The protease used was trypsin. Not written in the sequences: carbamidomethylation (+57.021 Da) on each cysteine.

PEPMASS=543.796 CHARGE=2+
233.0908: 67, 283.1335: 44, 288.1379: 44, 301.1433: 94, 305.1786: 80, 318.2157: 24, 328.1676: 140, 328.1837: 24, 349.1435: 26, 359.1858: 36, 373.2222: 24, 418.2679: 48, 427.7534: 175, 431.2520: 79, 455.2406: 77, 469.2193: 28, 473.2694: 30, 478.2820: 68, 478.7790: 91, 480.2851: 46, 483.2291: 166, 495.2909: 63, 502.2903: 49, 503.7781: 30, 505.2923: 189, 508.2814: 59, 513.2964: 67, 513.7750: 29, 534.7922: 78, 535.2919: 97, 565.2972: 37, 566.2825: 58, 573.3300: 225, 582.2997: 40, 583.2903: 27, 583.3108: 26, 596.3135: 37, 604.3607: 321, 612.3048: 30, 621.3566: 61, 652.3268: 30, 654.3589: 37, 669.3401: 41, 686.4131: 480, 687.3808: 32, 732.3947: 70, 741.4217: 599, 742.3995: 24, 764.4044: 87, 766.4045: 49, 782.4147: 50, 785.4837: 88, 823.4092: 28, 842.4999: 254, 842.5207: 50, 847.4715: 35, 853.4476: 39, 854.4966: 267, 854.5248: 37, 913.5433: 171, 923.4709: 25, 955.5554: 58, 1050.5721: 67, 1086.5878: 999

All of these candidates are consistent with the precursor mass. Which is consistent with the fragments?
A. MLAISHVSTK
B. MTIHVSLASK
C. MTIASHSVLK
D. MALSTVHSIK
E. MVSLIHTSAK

Selected: B, MTIHVSLASK. b and y ions that find a matching peak: 2 for A, 14 for B, 5 for C, 2 for D and 4 for E.

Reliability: 0.95
Ions assigned: y3 305.1786, y4 418.2679, y5 505.2923, y6 604.3607, y7 741.4217, y8 854.4966, y8++ 427.7534, y9 955.5554, y9++ 478.2820, b2 233.0908, b4 483.2291, b5 582.2997, b6 669.3401, b7 782.4147, b8 853.4476, b3-H2O 328.1676, b7-H2O 764.4044, a4 455.2406, precursor-H2O++ 534.7922, precursor-NH3++ 535.2919, precursor 1086.5878, internal SLAS 359.1858